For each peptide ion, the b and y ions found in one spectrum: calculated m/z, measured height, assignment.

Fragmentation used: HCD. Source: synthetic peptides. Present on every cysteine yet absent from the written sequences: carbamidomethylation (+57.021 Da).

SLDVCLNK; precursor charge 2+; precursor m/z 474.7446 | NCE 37
147.113 629 = y1, 201.123 689 = b2, 261.156 999 = y2, 316.150 350 = b3
374.240 480 = y3, 415.219 20 = b4, 534.270 769 = y4, 633.339 380 = y5
748.366 869 = y6, 861.450 40 = y7

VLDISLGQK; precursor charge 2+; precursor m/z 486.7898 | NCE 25
213.160 270 = b2, 328.187 120 = b3, 332.193 40 = y3, 437.256 30 = y8 2+
445.277 30 = y4, 532.309 150 = y5, 645.393 130 = y6, 760.420 999 = y7
873.504 190 = y8

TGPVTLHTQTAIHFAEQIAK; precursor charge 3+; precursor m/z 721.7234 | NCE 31
147.113 619 = y1, 159.076 190 = b2, 218.150 523 = y2, 256.129 333 = b3
331.234 285 = y3, 355.198 190 = b4, 456.245 95 = b5, 459.293 95 = y4
472.253 856 = y8 2+, 518.775 95 = b10 2+, 528.795 95 = y9 2+, 554.293 95 = b11 2+
588.335 95 = y5, 614.838 95 = y11 2+, 659.372 428 = y6, 679.365 428 = b13 2+
706.388 95 = b7, 729.391 428 = y13 2+, 752.899 143 = b14 2+, 788.418 143 = b15 2+
797.920 999 = y14 2+, 806.441 856 = y7, 807.436 238 = b8, 852.939 333 = b16 2+
854.462 428 = y15 2+, 904.986 666 = y16 2+, 916.968 619 = b17 2+, 935.495 95 = b9
943.500 761 = y8, 954.521 190 = y17 2+, 973.510 143 = b18 2+, 1003.047 143 = y18 2+
1036.542 95 = b10, 1056.584 190 = y9, 1107.579 238 = b11, 1127.621 143 = y10
1220.663 380 = b12, 1228.668 190 = y11, 1356.727 95 = y12, 1457.775 143 = y13

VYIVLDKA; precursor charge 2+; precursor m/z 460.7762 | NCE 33
218.150 559 = y2, 263.139 999 = b2, 333.177 559 = y3, 376.223 250 = b3
446.261 769 = y4, 545.329 779 = y5, 658.413 839 = y6, 821.477 280 = y7

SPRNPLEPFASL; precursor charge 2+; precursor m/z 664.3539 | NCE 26
132.102 50 = y1, 219.134 230 = y2, 290.171 50 = y3, 341.193 20 = b3
397.711 40 = b7 2+, 437.239 20 = y4, 446.238 140 = b8 2+, 455.236 40 = b4
519.772 150 = b9 2+, 534.292 480 = y5, 555.291 330 = b10 2+, 598.807 160 = b11 2+
663.335 40 = y6, 665.373 150 = b6, 794.416 999 = b7, 873.472 20 = y8
891.468 10 = b8, 1038.537 160 = b9, 1109.574 250 = b10, 1196.606 20 = b11

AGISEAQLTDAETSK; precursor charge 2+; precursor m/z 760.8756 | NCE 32
129.066 40 = b2, 147.113 100 = y1, 234.145 180 = y2, 242.150 250 = b3
329.182 190 = b4, 335.193 350 = y3, 458.225 160 = b5, 464.235 190 = y4
529.262 200 = b6, 532.267 30 = y10 2+, 535.272 400 = y5, 640.304 70 = y12 2+
650.299 360 = y6, 657.320 80 = b7, 751.347 999 = y7, 770.404 80 = b8
864.431 899 = y8, 986.479 20 = b10, 992.490 579 = y9, 1057.516 20 = b11
1063.527 919 = y10, 1192.569 360 = y11, 1279.601 689 = y12, 1392.685 20 = y13